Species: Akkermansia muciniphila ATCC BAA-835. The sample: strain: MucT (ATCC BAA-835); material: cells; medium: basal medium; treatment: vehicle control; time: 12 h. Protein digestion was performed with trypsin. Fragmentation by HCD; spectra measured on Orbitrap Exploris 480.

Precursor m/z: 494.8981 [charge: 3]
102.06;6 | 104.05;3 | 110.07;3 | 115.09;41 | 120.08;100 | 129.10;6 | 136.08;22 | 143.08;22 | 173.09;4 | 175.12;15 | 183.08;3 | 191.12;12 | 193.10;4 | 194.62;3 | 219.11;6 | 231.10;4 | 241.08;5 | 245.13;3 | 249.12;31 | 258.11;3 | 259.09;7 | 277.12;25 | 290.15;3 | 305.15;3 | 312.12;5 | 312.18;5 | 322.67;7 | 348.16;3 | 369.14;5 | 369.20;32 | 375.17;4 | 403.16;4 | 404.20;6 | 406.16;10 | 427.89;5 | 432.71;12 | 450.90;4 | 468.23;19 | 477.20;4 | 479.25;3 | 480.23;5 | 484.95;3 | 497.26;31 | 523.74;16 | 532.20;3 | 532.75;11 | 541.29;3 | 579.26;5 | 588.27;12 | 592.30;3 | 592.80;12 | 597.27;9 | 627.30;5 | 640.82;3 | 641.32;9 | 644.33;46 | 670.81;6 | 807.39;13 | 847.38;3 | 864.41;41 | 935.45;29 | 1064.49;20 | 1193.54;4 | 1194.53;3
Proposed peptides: {"AAFEEAGYFQGHR": "99%"}
Modifications: none | Calculated mass: 1481.6688 Da | Error: +2.5 ppm | Explained intensity: 87% | Bonds covered: 11 of 12 | Protein match: Phosphoesterase (Amuc_2046, B2UP85) | Observed mass: 1481.672 Da
Identified fragments: imm(E) = 102.06, imm(H) = 110.07, a2 = 115.09, imm(F) = 120.08, imm(Y) = 136.08, b2 = 143.08, y1 = 175.12, internal-AF-CO = 191.12, internal-AF = 219.11, internal-EE-CO = 231.10, internal-EE-H2O = 241.08, internal-FE-CO = 249.12, internal-EAG = 258.11, internal-EE = 259.09, internal-FE = 277.12, b3 = 290.15, y2 = 312.18, y5^2 = 322.67, internal-AFE = 348.16, y3 = 369.20, y6^2 = 404.20, internal-FEE = 406.16, y7^2 = 432.71, y8^2 = 468.23, internal-AFEE = 477.20, y4-H2O = 479.25, y4-NH3 = 480.23, y4 = 497.26, y9-H2O^2 = 523.74, y9^2 = 532.75, y10-H2O^2 = 588.27, y10^2 = 597.27, y5-NH3 = 627.30, y5 = 644.33, y11^2 = 670.81, y6 = 807.39, y7-NH3 = 847.38, y7 = 864.41, y8 = 935.45, y9 = 1064.49, y10 = 1193.54